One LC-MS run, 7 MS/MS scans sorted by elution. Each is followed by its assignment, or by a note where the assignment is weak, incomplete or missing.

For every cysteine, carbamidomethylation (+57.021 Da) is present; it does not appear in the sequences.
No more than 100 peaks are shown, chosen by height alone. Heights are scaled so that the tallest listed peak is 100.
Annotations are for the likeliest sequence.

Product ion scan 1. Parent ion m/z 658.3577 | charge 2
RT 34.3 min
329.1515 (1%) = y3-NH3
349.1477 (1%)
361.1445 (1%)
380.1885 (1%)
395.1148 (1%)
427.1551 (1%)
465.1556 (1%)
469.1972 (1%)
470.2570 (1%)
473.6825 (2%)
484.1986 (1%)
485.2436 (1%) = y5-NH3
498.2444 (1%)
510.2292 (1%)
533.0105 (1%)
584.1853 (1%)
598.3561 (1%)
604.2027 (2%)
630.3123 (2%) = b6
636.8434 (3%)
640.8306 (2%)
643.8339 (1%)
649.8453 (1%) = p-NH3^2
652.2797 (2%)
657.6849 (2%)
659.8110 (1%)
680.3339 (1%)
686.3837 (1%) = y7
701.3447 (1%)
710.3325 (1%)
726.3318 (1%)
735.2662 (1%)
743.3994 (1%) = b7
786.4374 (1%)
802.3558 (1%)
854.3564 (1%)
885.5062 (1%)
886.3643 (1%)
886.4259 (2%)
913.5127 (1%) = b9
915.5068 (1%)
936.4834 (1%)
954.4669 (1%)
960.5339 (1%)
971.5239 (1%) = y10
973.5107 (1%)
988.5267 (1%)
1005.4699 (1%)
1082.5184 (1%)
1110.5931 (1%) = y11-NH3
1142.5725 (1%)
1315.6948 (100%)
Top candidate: STRGEVLAVGNGR (confidence 60%)
Neutral mass: 1314.701 Da

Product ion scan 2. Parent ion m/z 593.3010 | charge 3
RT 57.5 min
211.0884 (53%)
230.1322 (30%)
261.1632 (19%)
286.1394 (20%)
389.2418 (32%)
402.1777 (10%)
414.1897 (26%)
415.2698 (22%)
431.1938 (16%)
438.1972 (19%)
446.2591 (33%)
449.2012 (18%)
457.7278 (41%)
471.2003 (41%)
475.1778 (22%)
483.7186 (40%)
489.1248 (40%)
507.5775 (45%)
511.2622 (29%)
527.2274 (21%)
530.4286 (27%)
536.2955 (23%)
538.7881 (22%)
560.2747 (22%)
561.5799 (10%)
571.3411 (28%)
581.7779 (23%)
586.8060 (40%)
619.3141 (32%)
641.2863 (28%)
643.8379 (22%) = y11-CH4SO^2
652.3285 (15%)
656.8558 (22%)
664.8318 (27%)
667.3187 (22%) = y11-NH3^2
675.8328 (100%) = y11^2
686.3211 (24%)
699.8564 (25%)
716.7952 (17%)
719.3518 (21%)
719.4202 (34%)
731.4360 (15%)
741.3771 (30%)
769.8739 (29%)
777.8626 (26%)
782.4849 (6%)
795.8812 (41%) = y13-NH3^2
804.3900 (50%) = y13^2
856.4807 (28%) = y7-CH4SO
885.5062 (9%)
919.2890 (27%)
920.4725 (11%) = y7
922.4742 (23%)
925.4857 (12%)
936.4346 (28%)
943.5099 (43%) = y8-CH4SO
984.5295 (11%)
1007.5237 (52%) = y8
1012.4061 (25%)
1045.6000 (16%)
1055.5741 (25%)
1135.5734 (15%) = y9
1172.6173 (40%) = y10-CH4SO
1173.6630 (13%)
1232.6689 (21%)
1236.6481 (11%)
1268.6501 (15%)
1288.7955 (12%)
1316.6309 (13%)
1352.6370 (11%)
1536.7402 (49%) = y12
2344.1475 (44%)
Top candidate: GIAWNTQSEM[+15.9949]DLLRK (confidence 99%)
Chemical formula: C76H124N22O25S; Bonds covered: 6 of 14; Source protein: Respiratory nitrate reductase 1 alpha chain (narG, P09152); Residues: 916-930; Neutral mass: 1776.881 Da; Stretches of unproven order: G1-I2, N5-T6, E9-K15

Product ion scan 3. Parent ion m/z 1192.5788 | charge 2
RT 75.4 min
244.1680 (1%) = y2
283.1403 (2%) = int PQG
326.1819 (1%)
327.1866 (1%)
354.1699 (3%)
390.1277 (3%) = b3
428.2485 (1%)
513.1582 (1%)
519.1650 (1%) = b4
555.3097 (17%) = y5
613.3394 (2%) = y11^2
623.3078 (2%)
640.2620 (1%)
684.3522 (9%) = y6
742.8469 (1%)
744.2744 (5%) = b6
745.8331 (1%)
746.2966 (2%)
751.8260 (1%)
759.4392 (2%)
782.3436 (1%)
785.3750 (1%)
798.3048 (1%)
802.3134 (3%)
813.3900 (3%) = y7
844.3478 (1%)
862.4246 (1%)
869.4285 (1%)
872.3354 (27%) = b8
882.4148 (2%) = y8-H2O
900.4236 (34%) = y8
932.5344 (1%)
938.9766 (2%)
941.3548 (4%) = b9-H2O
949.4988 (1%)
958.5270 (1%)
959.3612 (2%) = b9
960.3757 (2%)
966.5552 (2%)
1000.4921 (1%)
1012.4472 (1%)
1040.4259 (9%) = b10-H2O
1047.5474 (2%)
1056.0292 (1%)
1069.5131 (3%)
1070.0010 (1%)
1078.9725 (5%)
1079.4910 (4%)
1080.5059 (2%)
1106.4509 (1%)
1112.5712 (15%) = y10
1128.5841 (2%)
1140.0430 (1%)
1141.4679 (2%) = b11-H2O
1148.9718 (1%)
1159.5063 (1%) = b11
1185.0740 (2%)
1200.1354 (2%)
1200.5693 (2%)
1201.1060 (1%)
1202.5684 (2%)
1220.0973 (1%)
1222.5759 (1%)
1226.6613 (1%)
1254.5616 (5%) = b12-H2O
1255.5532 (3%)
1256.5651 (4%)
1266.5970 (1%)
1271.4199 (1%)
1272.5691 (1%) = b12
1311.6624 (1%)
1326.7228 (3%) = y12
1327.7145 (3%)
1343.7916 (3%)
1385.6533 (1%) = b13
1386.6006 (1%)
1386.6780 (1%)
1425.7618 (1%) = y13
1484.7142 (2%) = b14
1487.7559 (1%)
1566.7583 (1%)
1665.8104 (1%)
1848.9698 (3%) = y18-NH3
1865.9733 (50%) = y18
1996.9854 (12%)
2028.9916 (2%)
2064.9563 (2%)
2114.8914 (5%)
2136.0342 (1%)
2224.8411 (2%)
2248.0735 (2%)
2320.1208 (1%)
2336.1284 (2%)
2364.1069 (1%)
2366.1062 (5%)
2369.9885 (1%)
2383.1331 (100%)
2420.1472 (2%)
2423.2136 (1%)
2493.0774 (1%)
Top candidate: [-17.0265]-QDYEPQGASVTILVSEEPVDPK (confidence 99%)
Chemical formula: C105H162N24O39; Bonds covered: 14 of 21; Source protein: S-adenosylmethionine decarboxylase proenzyme (speD, P0A7F7); Residues: 69-90; Neutral mass: 2383.143 Da; Stretches of unproven order: Q1-Y3, P5-Q6, G7-A8, P18-D20, P21-K22

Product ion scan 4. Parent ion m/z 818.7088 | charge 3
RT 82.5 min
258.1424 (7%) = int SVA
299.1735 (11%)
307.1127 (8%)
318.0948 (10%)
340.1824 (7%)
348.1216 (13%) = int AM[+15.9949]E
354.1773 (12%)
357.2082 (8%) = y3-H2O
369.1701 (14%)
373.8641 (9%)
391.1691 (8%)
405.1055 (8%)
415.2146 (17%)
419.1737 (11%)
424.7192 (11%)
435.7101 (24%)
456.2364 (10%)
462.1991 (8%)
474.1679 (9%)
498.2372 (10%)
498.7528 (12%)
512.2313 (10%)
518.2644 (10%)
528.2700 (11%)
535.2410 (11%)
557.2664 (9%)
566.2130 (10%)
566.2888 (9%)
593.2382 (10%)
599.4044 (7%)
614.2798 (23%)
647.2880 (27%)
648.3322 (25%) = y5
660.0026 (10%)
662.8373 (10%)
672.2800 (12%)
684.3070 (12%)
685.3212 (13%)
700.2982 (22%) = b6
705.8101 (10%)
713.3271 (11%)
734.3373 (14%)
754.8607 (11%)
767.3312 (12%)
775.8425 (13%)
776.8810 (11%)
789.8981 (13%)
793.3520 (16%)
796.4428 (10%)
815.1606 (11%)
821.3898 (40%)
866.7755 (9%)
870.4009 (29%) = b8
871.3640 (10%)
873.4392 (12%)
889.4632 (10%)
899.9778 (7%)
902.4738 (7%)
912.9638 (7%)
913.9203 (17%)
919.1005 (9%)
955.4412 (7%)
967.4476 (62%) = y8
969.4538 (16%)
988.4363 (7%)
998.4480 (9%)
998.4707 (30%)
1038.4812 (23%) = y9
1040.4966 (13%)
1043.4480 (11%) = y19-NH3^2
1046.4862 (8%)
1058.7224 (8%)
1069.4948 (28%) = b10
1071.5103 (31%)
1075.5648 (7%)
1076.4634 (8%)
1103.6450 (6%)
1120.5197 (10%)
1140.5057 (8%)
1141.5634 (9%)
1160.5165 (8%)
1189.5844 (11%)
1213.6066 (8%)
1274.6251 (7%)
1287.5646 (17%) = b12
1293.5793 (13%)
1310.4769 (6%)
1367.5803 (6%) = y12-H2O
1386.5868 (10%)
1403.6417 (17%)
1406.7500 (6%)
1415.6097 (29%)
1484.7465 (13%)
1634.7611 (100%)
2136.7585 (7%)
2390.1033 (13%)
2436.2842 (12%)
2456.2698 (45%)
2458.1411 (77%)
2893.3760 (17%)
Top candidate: HDVNFSVAQAAM[+15.9949]EAFGDCIEVK (confidence 90%)
Chemical formula: C105H160N28O36S2; Bonds covered: 7 of 21; Neutral mass: 2453.105 Da; Stretches of unproven order: H1-S6, V7-A8, Q9-A10, A11-M12, F15-D17, C18-K22

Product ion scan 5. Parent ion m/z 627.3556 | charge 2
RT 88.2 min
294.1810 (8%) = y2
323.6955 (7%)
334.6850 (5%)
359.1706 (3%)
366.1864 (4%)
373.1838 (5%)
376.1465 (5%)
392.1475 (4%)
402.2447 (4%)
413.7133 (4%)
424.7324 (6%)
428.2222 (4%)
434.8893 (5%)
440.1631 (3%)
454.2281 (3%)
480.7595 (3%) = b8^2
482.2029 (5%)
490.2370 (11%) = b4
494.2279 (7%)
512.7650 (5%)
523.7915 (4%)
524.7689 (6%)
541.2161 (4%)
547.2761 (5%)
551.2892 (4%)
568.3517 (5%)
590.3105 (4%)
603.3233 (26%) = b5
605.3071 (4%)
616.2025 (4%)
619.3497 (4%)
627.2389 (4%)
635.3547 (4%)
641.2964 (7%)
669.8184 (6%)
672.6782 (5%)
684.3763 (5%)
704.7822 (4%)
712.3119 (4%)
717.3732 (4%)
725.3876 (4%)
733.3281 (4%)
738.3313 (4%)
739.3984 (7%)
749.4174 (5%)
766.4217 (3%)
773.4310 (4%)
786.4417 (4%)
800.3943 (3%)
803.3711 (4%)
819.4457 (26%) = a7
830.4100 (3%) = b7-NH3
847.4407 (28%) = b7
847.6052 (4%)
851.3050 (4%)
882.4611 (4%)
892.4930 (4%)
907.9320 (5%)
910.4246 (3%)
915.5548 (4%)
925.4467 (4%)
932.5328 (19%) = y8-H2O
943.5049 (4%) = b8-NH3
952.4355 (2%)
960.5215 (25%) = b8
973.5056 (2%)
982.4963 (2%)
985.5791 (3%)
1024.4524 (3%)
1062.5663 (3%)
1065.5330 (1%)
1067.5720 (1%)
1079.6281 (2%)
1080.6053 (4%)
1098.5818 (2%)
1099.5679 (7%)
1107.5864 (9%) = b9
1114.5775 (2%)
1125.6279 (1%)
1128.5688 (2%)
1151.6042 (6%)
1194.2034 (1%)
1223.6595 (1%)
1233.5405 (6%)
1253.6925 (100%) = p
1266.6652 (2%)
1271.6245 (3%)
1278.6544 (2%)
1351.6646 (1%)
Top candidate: RFGELPFLFK (confidence 98%)
Chemical formula: C63H92N14O13; Bonds covered: 5 of 9; Source protein: Mannose-6-phosphate isomerase (manA, P00946); Residues: 77-86; Neutral mass: 1252.697 Da; Stretches of unproven order: R1-E4, P6-F7

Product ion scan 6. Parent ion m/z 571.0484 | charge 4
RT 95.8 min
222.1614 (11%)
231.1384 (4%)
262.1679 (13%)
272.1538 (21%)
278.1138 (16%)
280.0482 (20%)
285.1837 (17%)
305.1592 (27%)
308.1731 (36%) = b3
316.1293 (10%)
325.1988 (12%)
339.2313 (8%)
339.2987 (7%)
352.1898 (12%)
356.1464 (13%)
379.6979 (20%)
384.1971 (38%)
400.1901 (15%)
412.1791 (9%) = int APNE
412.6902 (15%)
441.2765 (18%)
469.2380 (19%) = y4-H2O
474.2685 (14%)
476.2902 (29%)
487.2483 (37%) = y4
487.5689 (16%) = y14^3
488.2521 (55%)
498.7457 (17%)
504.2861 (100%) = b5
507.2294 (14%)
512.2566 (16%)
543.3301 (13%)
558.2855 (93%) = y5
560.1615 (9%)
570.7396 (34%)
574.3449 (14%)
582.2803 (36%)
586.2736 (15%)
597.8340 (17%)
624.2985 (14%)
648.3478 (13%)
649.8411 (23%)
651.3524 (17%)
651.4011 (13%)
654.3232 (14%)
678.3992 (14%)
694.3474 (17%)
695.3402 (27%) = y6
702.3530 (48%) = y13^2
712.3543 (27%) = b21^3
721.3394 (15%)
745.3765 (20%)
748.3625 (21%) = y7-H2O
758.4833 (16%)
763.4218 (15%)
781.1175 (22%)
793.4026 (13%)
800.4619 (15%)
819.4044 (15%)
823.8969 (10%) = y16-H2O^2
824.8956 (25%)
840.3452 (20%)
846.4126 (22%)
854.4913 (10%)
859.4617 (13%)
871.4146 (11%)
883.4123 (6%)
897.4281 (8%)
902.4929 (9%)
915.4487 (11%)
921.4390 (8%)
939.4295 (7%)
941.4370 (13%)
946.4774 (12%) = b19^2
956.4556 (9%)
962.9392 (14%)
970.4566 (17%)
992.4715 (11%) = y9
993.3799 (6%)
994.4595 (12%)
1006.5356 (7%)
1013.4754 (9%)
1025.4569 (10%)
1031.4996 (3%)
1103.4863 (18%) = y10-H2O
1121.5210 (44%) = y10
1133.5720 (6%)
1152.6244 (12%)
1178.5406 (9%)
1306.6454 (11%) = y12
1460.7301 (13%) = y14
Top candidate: HGIPVIGFGPGKEPEAHAPNEK (confidence 99%)
Chemical formula: C103H157N29O30; Bonds covered: 12 of 21; Source protein: Uncharacterized protein YgeY (ygeY, P65809); Residues: 358-379; Neutral mass: 2280.164 Da; Stretches of unproven order: H1-I3, P4-V5, I6-F8, G11-K12, P14-A16, N20-E21

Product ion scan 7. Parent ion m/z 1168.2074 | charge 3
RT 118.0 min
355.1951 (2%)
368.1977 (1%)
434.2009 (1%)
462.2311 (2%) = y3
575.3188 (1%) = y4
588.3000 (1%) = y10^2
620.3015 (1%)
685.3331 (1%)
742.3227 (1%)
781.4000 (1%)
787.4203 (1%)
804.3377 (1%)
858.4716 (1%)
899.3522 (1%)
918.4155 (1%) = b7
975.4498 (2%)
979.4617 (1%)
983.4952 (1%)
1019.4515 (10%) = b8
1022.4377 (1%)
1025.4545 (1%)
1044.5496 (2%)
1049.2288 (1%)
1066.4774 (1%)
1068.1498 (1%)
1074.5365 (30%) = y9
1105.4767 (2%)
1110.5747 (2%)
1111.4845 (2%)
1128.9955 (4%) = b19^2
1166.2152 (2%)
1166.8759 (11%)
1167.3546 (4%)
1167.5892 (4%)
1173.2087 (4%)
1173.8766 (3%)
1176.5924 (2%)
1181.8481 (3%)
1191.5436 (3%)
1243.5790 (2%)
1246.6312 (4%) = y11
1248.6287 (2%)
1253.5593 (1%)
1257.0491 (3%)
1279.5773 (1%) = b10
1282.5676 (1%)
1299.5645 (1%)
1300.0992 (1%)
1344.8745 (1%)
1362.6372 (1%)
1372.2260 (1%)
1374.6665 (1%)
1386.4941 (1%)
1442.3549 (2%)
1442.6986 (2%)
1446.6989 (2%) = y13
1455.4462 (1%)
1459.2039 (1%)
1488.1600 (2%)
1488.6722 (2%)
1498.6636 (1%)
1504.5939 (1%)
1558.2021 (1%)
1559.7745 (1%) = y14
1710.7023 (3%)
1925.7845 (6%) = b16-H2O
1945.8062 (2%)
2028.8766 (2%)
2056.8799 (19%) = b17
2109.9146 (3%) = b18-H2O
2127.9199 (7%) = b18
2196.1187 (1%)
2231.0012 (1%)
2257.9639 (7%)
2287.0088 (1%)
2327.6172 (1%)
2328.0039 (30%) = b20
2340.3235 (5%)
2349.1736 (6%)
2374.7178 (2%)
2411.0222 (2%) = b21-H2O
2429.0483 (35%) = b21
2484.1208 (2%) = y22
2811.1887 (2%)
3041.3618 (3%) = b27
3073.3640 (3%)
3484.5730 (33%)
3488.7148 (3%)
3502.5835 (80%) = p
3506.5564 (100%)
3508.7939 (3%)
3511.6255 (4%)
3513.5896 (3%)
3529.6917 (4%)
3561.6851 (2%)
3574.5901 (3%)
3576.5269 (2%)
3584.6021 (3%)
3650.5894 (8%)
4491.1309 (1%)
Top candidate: DFIQHNYTPYEGDESFLAEATPATTELWEK (confidence 90%)
Chemical formula: C159H224N36O54; Bonds covered: 11 of 29; Source protein: PFL-like enzyme TdcE (tdcE, P42632); Residues: 32-61; Neutral mass: 3501.600 Da; Stretches of unproven order: D1-Y7, P9-Y10, E11-F16, P22-E26, W28-K30

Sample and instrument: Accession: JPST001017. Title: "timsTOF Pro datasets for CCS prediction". The sample was sourced from Escherichia coli. Tryptic digest of Escherichia coli proteins was fractionated by strong cation exchange (SCX) StageTips and measured on a trapped ion mobility instrument. The data serve to test a model that predicts peptide collision cross section (CCS) values. Sample details: run type: fraction series; extract: tryptic digest, SCX StageTip fractionation; fraction: SCX fraction 1. Digestion enzyme: trypsin. The mass spectrometer used for acquisition was timsTOF Pro.